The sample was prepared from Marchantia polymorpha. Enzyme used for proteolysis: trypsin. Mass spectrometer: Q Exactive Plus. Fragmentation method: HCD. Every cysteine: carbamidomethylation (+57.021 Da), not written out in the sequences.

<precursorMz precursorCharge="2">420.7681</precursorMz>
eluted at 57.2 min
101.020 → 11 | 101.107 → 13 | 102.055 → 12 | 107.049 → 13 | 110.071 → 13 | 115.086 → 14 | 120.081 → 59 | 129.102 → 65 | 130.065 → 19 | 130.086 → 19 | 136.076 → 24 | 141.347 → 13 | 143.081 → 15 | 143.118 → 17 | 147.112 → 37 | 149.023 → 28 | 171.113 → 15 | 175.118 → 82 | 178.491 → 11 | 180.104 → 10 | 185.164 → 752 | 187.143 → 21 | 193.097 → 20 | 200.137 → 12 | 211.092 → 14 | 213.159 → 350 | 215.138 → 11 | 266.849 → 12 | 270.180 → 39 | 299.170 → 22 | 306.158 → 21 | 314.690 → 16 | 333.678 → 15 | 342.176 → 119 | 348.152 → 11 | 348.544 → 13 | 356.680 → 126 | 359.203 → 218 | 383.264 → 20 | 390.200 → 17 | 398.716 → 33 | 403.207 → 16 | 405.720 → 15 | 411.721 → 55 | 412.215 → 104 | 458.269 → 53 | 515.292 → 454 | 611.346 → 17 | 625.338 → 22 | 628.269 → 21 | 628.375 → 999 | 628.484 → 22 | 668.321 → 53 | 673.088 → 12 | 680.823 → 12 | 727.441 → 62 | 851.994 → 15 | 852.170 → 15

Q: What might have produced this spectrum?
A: LVLGVPSR
Assignment confidence: high, 99%

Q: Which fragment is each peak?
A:
int(LG-CO) 143.118
int(LG) 171.113
y1 175.118
a2 185.164
b2 213.159
int(VLG) 270.180
y6++ 314.690
y3-NH3 342.176
y3 359.203
b4 383.264
y4 458.269
y5 515.292
y6-NH3 611.346
y6 628.375
y7 727.441

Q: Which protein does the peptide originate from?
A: LAA1-like C-terminal TPR repeats domain-containing protein (Mp_4g20870, A0AAF6BC48), residues 500 to 507.

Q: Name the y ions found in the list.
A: y1, y3, y4, y5, y6 and y7.

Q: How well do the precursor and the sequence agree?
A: From the calculated m/z, 420.7687, an error of -1.5 ppm follows.

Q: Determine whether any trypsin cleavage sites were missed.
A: No.